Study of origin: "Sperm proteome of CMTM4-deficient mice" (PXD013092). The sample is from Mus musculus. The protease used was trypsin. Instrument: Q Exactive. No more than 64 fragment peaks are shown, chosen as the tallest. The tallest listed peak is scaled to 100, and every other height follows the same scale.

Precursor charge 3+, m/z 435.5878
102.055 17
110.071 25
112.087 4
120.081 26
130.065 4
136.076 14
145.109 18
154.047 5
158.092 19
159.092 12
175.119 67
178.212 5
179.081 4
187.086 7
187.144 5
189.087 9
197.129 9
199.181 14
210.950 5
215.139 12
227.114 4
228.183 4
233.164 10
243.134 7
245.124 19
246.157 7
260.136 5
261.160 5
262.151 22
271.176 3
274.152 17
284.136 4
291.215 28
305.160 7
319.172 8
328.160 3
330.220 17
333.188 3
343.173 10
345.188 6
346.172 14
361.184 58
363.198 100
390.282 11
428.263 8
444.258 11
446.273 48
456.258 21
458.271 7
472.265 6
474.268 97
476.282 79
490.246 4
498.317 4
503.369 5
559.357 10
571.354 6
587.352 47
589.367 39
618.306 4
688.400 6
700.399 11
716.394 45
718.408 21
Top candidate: (itraq4)-ESILELITSR [confident, 99%]
Monoisotopic mass: 1303.7469 Da | Precursor mass error: -4.1 ppm | Explained intensity: 76% | Bond coverage: 9 of 9 | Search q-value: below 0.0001 | Neutral mass: 1303.742 Da | Order taken from the database: none
Peak labels: y3 = 363.20 | b3 = 474.27 | y4 = 476.28 | y1 = 175.12 | b2 = 361.18 | a3 = 446.27 | b4 = 587.35 | b5 = 716.39 | y5 = 589.37 | y2 = 262.15 | y6 = 718.41 | b3-H2O = 456.26 | y2-NH3 = 245.12 | y1-NH3 = 158.09 | tag ion = 145.11 | immonium E = 102.06 | b1 = 274.15 | y3-NH3 = 346.17 | int IT = 215.14 | y6-H2O = 700.40 | b2-H2O = 343.17 | a4 = 559.36 | int IT-H2O = 197.13 | int TS = 189.09 | int LE = 243.13 | y4-H2O = 458.27 | a1 = 246.16 | y3-H2O = 345.19 | a5 = 688.40 | y5-H2O = 571.35 | int IT-CO = 187.14 | immonium R-NH3 = 112.09 | a2 = 333.19